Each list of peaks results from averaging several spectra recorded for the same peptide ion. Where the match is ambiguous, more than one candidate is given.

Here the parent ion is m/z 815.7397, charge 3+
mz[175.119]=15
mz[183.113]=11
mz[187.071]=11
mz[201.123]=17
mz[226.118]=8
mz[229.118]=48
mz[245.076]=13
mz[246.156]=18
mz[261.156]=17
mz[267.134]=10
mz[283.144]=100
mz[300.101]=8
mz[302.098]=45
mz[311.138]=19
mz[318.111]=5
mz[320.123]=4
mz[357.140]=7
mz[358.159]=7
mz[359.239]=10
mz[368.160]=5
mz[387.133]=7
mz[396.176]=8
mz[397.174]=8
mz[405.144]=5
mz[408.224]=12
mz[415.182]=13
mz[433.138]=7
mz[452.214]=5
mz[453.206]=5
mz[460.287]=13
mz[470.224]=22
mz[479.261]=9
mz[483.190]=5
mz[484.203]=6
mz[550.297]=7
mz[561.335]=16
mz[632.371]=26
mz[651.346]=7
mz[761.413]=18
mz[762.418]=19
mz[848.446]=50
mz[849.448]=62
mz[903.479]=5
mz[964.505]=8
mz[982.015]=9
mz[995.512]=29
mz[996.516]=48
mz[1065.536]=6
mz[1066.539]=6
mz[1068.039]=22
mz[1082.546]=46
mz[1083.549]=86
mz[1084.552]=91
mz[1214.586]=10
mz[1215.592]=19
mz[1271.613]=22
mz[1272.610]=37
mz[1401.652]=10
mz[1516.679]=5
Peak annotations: [(261.156, "y(2)"), (283.144, "a(2)"), (302.098, "internal DDA"), (311.138, "b(2)"), (320.123, "internal FGD"), (368.160, "b(3)"), (408.224, "y(3)"), (479.261, "y(4)"), (483.190, "b(4)"), (550.297, "y(5)"), (651.346, "y(6)"), (964.505, "y(9)"), (982.015, "y(19)++"), (1068.039, "y(21)++")]
Matches:
- YFGDGTGVGLRKDDAELTAAFNK (prob. 90%)
PTMs: none
Formula: C108H165N29O36
Matched intensity: 23%
Protein's organism: Escherichia coli
Stretches of unproven order: Y1-F2, G5-D14, A15-L17, N22-K23

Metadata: The sample under study is from Escherichia coli. Precursor fragmentation: HCD.